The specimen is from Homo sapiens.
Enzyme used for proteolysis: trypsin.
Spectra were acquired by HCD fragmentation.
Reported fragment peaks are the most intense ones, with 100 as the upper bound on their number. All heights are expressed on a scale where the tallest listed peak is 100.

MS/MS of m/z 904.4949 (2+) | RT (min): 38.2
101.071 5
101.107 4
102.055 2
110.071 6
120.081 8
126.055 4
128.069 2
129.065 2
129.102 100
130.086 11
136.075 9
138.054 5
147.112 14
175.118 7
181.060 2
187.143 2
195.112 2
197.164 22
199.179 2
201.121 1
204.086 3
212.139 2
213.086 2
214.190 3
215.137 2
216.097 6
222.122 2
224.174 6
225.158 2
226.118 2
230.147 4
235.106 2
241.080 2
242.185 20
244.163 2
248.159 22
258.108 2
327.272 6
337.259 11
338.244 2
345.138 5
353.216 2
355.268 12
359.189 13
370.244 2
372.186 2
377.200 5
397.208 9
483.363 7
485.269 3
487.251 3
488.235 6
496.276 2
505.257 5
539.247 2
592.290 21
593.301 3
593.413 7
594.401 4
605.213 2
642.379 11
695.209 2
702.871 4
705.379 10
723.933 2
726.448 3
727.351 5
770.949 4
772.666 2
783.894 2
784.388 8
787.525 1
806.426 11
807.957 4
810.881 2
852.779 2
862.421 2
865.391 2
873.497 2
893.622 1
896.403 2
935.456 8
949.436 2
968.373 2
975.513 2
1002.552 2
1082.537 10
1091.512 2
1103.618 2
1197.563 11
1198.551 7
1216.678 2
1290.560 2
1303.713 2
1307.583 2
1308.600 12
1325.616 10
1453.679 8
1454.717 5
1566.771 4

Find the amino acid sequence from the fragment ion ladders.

The neutral mass of the precursor (m/z 904.4949, 2+) is 1806.975 Da.

y series (read from the C-terminus; start 19.018, water plus a proton):
y1 147.112: +128.094 = K
y2 248.159: +101.047 = T
y3 377.200: +129.041 = E
y4 505.257: +128.057 = Q
y5 592.290: +87.033 = S
y6 705.379: +113.089 = L/I
y7 806.426: +101.047 = T
y8 935.456: +129.030 = E
y9 1082.537: +147.081 = F
y10 1197.563: +115.026 = D
y11 1325.616: +128.053 = Q
Gap from the last y ion to MH+: 482.37 = a gap, not read here

Reading the b ions from the N-terminus, with a proton (1.007) as the start:
b2 242.185: +241.178 = a gap that could be K + L/I
b3 355.268: +113.083 = L/I
b4 483.363: +128.095 = K
b6 726.448: +243.085 = a gap that could be D + Q, or E + N, or G + W
b7 873.497: +147.049 = F
b8 1002.552: +129.055 = E
b9 1103.618: +101.066 = T

Together the steps give [241.178 Da]LKQDFETLSQETK, with each open stretch written as its mass. I and L are not distinguished.

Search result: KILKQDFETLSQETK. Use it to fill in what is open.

241.178 Da is KI, whose residues add up to 241.179.
Peptide mass: 1806.973 Da (calculated).

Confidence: 99%
Fragment assignments: immonium Q at 101.071, a_1+ at 101.107, immonium E at 102.055, immonium F at 120.081, y_1-H2O+ at 129.102, y_1-NH3+ at 130.086, y_1+ at 147.112, int TL-CO at 187.143, int LS at 201.121, a_2+ at 214.190, int TL at 215.137, int SQ at 216.097, b_2-H2O+ at 224.174, b_2-NH3+ at 225.158, y_2-H2O+ at 230.147, b_2+ at 242.185, y_2+ at 248.159, int QE at 258.108, a_3+ at 327.272, b_3-H2O+ at 337.259, b_3-NH3+ at 338.244, int SQE at 345.138, b_3+ at 355.268, y_3-H2O+ at 359.189, int LKQ at 370.244, int KQD at 372.186, y_3+ at 377.200, b_4+ at 483.363, int LKQD at 485.269, y_4-H2O+ at 487.251, y_4-NH3+ at 488.235, y_4+ at 505.257, y_5+ at 592.290, b_5-H2O+ at 593.413, b_5-NH3+ at 594.401, y_6+ at 705.379, b_6+ at 726.448, y_12++ at 727.351, y_13++ at 783.894, y_7+ at 806.426, b_7+ at 873.497, y_8+ at 935.456, b_8+ at 1002.552, y_9+ at 1082.537, b_9+ at 1103.618, y_10+ at 1197.563, b_10+ at 1216.678, b_11+ at 1303.713, y_11-H2O+ at 1307.583, y_11-NH3+ at 1308.600, y_11+ at 1325.616, y_13+ at 1566.771